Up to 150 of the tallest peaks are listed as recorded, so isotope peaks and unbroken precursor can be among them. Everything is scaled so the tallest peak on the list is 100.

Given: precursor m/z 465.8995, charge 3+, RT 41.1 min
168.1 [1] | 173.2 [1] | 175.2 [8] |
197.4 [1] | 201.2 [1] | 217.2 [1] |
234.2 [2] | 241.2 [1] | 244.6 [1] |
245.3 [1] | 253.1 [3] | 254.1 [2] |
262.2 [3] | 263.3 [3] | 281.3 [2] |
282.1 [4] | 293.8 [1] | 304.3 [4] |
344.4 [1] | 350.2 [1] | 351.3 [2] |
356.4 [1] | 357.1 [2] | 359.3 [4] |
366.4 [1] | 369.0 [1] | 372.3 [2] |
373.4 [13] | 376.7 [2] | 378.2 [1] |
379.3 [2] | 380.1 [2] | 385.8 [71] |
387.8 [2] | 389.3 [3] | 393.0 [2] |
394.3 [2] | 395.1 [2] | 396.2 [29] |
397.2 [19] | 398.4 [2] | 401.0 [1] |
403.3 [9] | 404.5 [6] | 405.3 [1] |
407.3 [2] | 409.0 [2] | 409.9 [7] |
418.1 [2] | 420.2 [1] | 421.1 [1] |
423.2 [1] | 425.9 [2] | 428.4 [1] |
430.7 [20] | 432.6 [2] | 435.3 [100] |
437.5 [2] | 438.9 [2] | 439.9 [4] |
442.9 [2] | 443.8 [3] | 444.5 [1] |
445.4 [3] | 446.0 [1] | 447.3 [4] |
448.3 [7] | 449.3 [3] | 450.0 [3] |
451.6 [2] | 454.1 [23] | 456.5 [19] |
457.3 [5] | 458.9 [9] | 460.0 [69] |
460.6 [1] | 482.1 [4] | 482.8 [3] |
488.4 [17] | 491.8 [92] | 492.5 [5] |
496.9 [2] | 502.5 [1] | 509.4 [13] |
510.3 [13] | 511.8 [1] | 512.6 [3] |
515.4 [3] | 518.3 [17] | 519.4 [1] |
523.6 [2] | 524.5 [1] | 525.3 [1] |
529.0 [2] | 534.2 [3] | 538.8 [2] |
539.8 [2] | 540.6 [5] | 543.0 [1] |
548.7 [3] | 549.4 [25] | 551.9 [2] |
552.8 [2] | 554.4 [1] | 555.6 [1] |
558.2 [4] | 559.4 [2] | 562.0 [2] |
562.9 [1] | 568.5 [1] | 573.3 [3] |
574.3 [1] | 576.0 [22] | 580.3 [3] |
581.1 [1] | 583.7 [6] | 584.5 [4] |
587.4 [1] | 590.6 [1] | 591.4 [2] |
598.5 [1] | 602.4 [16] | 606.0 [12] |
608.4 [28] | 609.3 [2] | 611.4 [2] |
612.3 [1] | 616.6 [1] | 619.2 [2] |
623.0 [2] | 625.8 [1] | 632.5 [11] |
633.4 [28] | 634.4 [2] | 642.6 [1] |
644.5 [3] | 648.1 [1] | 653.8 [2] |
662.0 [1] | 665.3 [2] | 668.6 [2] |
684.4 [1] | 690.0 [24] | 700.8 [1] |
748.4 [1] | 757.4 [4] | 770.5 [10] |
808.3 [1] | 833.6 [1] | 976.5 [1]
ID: QGIDLVHDDVER [0.99]
Monoisotopic mass: 1394.6790 Da | Intensity explained: 61% | Bonds covered: 10 of 11 | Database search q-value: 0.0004 | Observed mass: 1394.677 Da
Interpreted peaks: 175.2 y1; 304.3 y2; 403.3 y3; 518.3 y4; 633.4 y5; 770.5 y6; 385.8 y6 2+; 435.3 y7 2+; 491.8 y8 2+; 549.4 y9 2+; 606.0 y10 2+; 439.9 b8 2+; 396.2 b4-H2O; 509.4 b5-H2O; 510.3 b5-NH3; 608.4 b6-H2O; 373.4 b7-H2O 2+; 430.7 b8-H2O 2+; 488.4 b9-H2O 2+; 602.4 b11-H2O 2+; 460.0 precursor-H2O 3+; 519.4 y4 13C; 609.3 b6-H2O 13C

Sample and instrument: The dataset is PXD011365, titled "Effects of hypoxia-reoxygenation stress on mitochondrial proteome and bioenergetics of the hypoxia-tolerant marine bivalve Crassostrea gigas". Material from Magallana gigas was analysed. Protease: trypsin. MS2 fragmentation method: CID. Fragment masses are of low resolution, good to about 0.5 m/z.